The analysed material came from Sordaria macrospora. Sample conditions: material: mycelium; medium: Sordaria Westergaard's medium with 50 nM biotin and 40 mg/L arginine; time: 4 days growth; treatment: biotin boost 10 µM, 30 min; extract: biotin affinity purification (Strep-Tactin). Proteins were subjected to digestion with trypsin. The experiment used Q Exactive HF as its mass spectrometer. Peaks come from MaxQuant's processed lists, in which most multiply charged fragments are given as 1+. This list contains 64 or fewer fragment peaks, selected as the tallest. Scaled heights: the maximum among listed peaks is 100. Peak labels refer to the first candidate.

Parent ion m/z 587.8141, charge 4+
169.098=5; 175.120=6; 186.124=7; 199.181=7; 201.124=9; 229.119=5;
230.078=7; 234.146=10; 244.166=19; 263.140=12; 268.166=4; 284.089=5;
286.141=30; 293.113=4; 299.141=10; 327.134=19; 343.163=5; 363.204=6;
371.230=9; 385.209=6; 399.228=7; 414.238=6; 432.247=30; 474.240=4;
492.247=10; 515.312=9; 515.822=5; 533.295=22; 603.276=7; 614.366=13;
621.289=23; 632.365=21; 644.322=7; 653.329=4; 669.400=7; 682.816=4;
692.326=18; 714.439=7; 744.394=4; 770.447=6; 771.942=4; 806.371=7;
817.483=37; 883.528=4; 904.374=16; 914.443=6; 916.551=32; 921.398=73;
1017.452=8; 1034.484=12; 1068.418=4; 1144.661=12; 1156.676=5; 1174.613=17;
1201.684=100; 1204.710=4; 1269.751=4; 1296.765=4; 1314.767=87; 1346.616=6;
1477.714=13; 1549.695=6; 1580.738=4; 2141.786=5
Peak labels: 234.146 = y2+ +SK; 432.247 = y4+ +PT; 533.295 = y5+ +T; 632.365 = y6+ +V; 817.483 = y7+ +K[Carbamidomethyl]; 916.551 = y8+ +V; 1144.661 = y10+ +DI; 1201.684 = y11+ +G; 1314.767 = y12+ +L; 771.942 = y14++ +DL; 363.204 = b3+ +KAY; 492.247 = b4+ +E; 621.289 = b5+ +E; 692.326 = b6+ +A; 806.371 = b7+ +N; 921.398 = b8+ +D; 1034.484 = b9+ +L; 414.238 = y4-H2O+; 1296.765 = y12-H2O+; 474.240 = b4-H2O+; 603.276 = b5-H2O+; 904.374 = b8-NH3+; 1017.452 = b9-NH3+; 201.124 = int(VT); 229.119 = int(DL); 230.078 = int(ND); 286.141 = int(LGD); 293.113 = int(YE); 343.163 = int(NDL); 385.209 = int(GDIV); 399.228 = int(DLLG)
Best candidate: KAYEEANDLLGDIVK[Carbamidomethyl]VTPTSK
How sure: 0.90
Modified residues: carbamidomethylation on K15 | Precursor error: +0.1 ppm | Matched intensity: 72% | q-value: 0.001 | Protein match: Pyruvate carboxylase (SMACR_05967, A0A8S8ZUM7) | Species: Sordaria macrospora | Neutral mass: 2347.227 Da